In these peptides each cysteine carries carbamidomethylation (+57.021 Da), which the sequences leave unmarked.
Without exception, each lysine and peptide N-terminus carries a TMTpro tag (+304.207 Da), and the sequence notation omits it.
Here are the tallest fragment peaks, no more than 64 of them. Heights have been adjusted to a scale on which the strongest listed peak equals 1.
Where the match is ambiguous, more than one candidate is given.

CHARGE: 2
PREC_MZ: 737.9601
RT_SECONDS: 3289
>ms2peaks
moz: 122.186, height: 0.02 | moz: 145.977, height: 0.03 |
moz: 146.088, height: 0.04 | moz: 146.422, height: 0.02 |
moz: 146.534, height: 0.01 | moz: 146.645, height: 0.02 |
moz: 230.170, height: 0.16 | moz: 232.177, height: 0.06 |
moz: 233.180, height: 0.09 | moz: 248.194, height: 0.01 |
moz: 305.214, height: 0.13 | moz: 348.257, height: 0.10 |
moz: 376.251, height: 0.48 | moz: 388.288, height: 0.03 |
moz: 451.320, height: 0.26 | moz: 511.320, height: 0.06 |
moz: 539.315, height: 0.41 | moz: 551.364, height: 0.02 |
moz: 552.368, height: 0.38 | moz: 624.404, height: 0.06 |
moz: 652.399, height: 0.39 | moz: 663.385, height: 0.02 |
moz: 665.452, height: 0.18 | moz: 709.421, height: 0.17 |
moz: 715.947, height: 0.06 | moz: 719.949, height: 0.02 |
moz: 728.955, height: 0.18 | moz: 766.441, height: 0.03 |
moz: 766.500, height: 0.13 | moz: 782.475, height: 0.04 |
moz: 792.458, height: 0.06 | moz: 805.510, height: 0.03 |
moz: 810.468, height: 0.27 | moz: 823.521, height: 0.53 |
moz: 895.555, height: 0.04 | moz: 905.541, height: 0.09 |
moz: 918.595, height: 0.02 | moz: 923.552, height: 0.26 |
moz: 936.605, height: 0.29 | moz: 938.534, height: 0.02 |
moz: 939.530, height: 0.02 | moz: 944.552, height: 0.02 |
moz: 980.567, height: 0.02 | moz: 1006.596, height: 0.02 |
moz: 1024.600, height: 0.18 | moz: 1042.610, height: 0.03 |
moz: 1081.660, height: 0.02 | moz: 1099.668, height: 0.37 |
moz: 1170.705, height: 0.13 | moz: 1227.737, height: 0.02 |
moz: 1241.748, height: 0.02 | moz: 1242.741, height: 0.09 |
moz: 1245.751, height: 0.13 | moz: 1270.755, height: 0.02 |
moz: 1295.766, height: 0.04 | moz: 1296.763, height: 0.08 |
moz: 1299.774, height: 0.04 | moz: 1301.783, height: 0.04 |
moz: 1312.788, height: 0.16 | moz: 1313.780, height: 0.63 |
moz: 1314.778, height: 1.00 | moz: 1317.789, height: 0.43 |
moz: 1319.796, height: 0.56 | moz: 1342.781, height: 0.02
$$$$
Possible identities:
1. AYLGTITK (confidence 0.99)
Modifications: only the fixed ones | Formula: C56[13C]14H117N11[15N]4O18 | Calculated monoisotopic mass: 1473.9052 Da | Matched intensity: 55% | Backbone bonds with an ion: 7 of 7 | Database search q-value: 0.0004
Marked peaks:
y1: 451.320
y2: 552.368
y3: 665.452
y4: 766.500
y5: 823.521
y6: 936.605
y7: 1099.668
b1: 376.251
b2: 539.315
b3: 652.399
b4: 709.421
b5: 810.468
b6: 923.552
b7: 1024.600
y5-18: 805.510
y6-18: 918.595
y7-18: 1081.660
b5-18: 792.458
b6-18: 905.541
b7-18: 1006.596
a1: 348.257
a2: 511.320
a3: 624.404
a5: 782.475
a6: 895.555
p-18^2: 728.955
tag ion: 305.214

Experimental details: Sample organism: Mus musculus. The sample: extract: streptavidin-enriched biotinylated proteins; fraction: fraction 9. Enzymatic digestion was performed using trypsin. Method used for fragmentation: HCD.